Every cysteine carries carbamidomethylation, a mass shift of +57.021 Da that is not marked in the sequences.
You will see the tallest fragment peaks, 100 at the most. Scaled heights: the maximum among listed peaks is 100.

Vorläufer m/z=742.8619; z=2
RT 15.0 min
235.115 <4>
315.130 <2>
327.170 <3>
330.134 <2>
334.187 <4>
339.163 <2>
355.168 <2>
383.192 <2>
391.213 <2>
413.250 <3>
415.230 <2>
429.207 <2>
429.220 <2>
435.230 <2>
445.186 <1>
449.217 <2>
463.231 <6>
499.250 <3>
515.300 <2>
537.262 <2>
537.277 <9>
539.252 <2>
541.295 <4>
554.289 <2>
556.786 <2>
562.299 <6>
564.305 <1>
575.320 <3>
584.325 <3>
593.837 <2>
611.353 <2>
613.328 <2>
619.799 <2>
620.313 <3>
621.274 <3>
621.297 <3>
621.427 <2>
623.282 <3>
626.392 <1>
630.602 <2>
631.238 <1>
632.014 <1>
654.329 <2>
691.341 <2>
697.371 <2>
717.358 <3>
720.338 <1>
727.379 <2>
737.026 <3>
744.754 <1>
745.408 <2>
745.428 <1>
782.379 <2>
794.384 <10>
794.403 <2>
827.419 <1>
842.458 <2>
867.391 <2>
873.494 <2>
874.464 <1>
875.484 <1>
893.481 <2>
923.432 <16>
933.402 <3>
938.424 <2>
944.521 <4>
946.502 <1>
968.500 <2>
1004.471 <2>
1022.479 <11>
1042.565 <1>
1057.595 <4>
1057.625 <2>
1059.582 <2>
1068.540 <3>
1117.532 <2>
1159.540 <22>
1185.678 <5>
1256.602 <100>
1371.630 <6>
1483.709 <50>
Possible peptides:
1. IDPHVEEQFASGR (prob. 0.99)
PTMs: none
Error: +2.5 ppm
Matched intensity: 51%
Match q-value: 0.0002
Neutral mass: 1483.709 Da
Peaks accounted for:
334.187 internal-PHV
449.217 internal-DPHV
463.231 b4
537.277 y5
539.252 b9-H2O++
562.299 b5
619.799 y11-H2O++
691.341 b6
794.384 y7
923.432 y8
1004.471 y9-H2O
1022.479 y9
1159.540 y10
1256.602 y11
1371.630 y12

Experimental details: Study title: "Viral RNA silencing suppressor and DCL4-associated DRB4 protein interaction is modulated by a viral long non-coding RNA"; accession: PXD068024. The biological source of the sample is Nicotiana benthamiana. Digestion of the proteins employed trypsin.